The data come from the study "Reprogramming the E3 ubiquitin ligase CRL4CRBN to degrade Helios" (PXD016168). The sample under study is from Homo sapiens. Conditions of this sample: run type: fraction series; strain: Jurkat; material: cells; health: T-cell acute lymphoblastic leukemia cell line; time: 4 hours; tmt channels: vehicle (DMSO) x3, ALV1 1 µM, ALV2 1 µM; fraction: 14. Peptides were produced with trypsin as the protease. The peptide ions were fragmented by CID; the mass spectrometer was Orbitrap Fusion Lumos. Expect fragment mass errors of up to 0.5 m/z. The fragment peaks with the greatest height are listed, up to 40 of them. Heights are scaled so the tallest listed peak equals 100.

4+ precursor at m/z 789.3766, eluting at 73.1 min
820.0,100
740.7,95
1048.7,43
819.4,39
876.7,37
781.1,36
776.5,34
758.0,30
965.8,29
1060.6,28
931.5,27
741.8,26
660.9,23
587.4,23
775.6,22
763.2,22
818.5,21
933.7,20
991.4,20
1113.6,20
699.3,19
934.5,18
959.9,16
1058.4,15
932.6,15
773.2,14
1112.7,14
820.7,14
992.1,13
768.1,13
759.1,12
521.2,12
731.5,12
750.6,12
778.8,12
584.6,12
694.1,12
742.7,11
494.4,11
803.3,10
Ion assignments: 699.3 is y19^3+; 740.7 is y13^2+; 818.5 is b6; 819.4 is y15^2+; 931.5 is b7; 932.6 is b7 isotope; 933.7 is y17^2+; 991.4 is y18^2+; 1058.4 is b18^2+; 1060.6 is b8; 1112.7 is y20^2+
Putative IDs:
#1 [TMT6plex]-ALDSN[Deamidated]SLENDDLSAPGREPGHFNPESR: 0.65
#2 [TMT6plex]-ALDSNSLENDDLSAPGREPGHFN[Deamidated]PESR: 0.15
The site of the modification is ambiguous.
Measured neutral mass: 3153.477 Da